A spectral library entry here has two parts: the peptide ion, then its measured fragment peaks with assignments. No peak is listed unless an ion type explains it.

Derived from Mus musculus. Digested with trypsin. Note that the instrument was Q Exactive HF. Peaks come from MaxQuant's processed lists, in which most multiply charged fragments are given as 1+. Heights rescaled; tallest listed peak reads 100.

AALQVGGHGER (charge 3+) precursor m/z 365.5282
101.072 22 imm(Q)
102.056 20 imm(E)
110.072 46 imm(H)
112.087 18 imm(R-NH3)
115.087 70 a(2)
143.082 31 b(2)
158.093 11 y(1)-NH3
175.119 100 y(1)
214.119 12 internal VGG
249.625 11 y(4)++
304.162 5 y(2)
306.647 13 y(6)++
356.183 13 y(7)++
361.183 19 y(3)
411.205 15 y(8)-H2O++
411.696 17 y(8)-NH3++
612.286 59 y(6)
711.355 53 y(7)
Confidence: confident

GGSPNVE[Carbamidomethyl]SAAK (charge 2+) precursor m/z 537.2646
115.051 4 b(2)
129.103 100 y(1)-H2O
130.087 29 y(1)-NH3
147.113 47 y(1)
174.088 9 a(3)
184.072 3 b(3)-H2O
200.140 8 y(2)-H2O
201.124 10 y(2)-NH3
202.083 19 b(3)
218.150 10 y(2)
281.125 18 b(4)-H2O
311.171 15 internal PNV
376.220 26 y(4)
471.239 9 y(9)-H2O++
562.285 28 y(5)
661.354 39 y(6)
775.396 27 y(7)
855.423 4 y(8)-NH3
872.450 88 y(8)
Confidence: fairly confident

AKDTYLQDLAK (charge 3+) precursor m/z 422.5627
101.072 15 imm(Q)
129.103 65 y(1)-H2O
130.087 21 y(1)-NH3
136.076 100 imm(Y)
147.113 44 y(1)
157.134 3 internal LA-CO
183.113 8 b(2)-NH3
185.129 1 internal LA
200.140 16 b(2)
201.124 16 y(2)-NH3
217.082 4 internal DT
218.150 32 y(2)
229.119 11 internal DL
242.150 3 internal LQ
244.093 9 internal QD
244.130 2 internal KD
315.166 9 b(3)
331.234 21 y(3)
357.177 14 internal LQD
362.135 8 internal DTY-H2O
380.146 7 internal DTY
398.204 3 b(4)-H2O
416.214 4 b(4)
428.215 3 internal QDLA
446.262 27 y(4)
493.229 2 internal DTYL
508.241 3 internal KDTY
551.284 6 b(10)-H2O++
556.309 8 y(5)-H2O
557.294 35 y(5)-NH3
561.268 7 b(5)-H2O
574.321 29 y(5)
579.278 21 b(5)
687.404 9 y(6)
Confidence: confident

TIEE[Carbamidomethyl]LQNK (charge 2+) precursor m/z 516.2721
101.072 8 imm(Q)
102.056 2 imm(E)
129.103 16 y(1)-H2O
130.087 3 y(1)-NH3
147.113 6 y(1)
187.145 100 a(2)
197.129 2 b(2)-H2O
215.140 16 b(2)
242.151 3 internal LQ
243.135 1 internal IE
244.130 2 y(2)-NH3
288.120 2 internal EE[Carbamidomethyl]-CO
298.104 13 internal EE[Carbamidomethyl]-H2O
316.115 6 internal EE[Carbamidomethyl]
344.183 2 b(3)
371.205 4 y(3)-H2O
372.189 7 y(3)-NH3
389.215 5 y(3)
411.189 4 internal IEE[Carbamidomethyl]-H2O
428.215 1 internal E[Carbamidomethyl]LQ
429.199 4 internal IEE[Carbamidomethyl]
502.300 10 y(4)
530.247 1 b(4)
557.258 1 internal EE[Carbamidomethyl]LQ
688.364 7 y(5)
799.396 5 y(6)-H2O
800.385 2 y(6)-NH3
817.407 31 y(6)
930.492 1 y(7)
Confidence: fairly confident